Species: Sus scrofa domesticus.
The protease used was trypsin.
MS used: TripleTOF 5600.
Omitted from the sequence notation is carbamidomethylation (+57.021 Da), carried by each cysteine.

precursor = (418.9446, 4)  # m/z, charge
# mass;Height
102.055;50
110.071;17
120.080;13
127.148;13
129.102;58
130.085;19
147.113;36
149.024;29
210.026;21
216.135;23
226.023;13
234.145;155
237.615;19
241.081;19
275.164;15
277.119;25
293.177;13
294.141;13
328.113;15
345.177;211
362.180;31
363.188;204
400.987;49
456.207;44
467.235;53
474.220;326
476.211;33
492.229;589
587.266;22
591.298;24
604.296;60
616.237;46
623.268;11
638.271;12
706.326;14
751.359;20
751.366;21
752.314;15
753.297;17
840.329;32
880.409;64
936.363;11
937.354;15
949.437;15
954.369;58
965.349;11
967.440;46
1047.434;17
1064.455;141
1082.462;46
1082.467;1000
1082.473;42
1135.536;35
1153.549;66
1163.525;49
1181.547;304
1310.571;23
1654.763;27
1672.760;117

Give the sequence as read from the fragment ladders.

The uncharged mass of the precursor at m/z 418.9446 (4+) is 1671.749 Da.

y series, C-terminal end first, starting from the mass of water plus a proton (19.018):
y1 147.113: +128.095 = K
y2 234.145: +87.032 = S
y3 363.188: +129.043 = E
y4 492.229: +129.041 = E
y5 591.298: +99.069 = V
y6 706.326: +115.028 = D
Remainder from the last y ion to MH+: 966.43 = a gap (residues unknown)

From a start of one proton (1.007), the b ions read from the N-terminal end:
b? 467.235: +466.228 = a gap (residues unknown)
b? 604.296: +137.061 = H
b? 751.366: +147.070 = F
b? 880.409: +129.043 = E
b? 967.440: +87.031 = S
b? 1082.467: +115.027 = D
b? 1181.547: +99.080 = V
b? 1310.571: +129.024 = E
Step from the final b ion to the whole peptide (MH+ - H2O): 344.18 = a gap (residues unknown)

Together the steps give {466.228}HFESDVEESK, with each open stretch written as its mass.

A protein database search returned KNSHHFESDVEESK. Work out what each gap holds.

466.228: KNSH, 466.229 by calculation
Peptide mass: 1671.749 Da (calculated).

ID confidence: confident, 99%
Interpreted peaks: 147.11 (y1), 234.15 (y2), 363.19 (y3), 492.23 (y4), 591.30 (y5), 706.33 (y6), 467.24 (b4), 604.30 (b5), 751.37 (b6), 880.41 (b7), 294.14 (b7³⁺), 967.44 (b8), 1082.47 (b9), 1181.55 (b10), 1310.57 (b11), 129.10 (y1-H2O), 130.09 (y1-NH3), 216.14 (y2-H2O), 345.18 (y3-H2O), 474.22 (y4-H2O), 237.62 (y4-H2O²⁺), 587.27 (b5-NH3), 949.44 (b8-H2O), 1064.46 (b9-H2O), 1163.53 (b10-H2O), 1672.76 (prec), 277.12 (FE internal), 102.06 (imm(E)), 110.07 (imm(H)), 120.08 (imm(F))